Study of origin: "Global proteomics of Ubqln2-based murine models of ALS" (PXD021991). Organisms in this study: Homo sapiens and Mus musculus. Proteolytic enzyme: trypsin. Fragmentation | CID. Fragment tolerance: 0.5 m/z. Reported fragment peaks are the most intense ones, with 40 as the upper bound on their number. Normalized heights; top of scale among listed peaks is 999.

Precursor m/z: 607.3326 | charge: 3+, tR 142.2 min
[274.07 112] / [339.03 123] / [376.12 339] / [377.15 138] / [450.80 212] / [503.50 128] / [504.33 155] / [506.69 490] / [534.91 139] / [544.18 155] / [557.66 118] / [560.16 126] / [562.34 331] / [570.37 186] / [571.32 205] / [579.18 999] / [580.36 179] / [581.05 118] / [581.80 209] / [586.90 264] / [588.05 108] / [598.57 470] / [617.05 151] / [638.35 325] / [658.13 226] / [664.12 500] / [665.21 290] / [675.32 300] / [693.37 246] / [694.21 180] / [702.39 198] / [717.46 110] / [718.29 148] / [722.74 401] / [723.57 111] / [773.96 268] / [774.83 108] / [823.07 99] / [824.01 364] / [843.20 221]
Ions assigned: y2 = 274.07; y5 = 571.32; y10++ = 579.18; b8++ = 581.80; y6 = 658.13; b4 = 664.12; b11++ = 717.46; y13++ = 722.74; b12++ = 773.96
Ranked matches: {"(tmt)-M(ox)MGVPLQC(cam)SALLVR": "70%", "(tmt)-MM(ox)GVPLQC(cam)SALLVR": "20%"}
Precursor neutral mass: 1818.976 Da